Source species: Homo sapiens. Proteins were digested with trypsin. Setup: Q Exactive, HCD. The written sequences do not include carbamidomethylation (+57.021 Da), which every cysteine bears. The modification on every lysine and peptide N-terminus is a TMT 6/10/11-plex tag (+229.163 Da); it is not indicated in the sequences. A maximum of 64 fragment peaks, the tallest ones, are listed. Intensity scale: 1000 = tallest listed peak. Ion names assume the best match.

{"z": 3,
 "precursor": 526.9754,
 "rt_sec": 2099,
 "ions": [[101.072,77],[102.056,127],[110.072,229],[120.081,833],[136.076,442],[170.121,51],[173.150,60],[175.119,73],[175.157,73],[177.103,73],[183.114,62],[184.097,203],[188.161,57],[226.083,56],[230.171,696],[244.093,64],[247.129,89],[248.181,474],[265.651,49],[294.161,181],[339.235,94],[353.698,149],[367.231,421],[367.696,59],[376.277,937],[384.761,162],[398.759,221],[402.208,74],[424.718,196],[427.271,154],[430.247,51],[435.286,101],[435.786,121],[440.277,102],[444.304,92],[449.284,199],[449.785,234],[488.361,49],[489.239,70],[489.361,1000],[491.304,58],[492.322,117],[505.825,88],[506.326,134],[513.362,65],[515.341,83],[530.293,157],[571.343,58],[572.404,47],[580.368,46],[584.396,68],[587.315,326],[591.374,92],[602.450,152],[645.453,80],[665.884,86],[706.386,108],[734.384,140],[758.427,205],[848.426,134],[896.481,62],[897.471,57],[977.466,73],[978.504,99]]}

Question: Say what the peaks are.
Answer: 376.277 y1; 489.361 y2; 602.450 y3; 367.231 b1; 530.293 b2; 265.651 b2^2+; 587.315 b3; 294.161 b3^2+; 734.384 b4; 367.696 b4^2+; 848.426 b5; 424.718 b5^2+; 977.466 b6; 489.239 b6^2+; 339.235 a1; 706.386 a4; 226.083 int. NE-H2O; 244.093 int. NE; 102.056 E immonium; 110.072 H immonium; 120.081 F immonium; 136.076 Y immonium; 230.171 intact tag

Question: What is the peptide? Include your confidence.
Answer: HYGFNEILK (99%)

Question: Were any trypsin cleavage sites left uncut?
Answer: None.

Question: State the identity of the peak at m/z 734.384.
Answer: Identity of m/z 734.384: b4 - the first 4 residues (HYGF), charge 1+.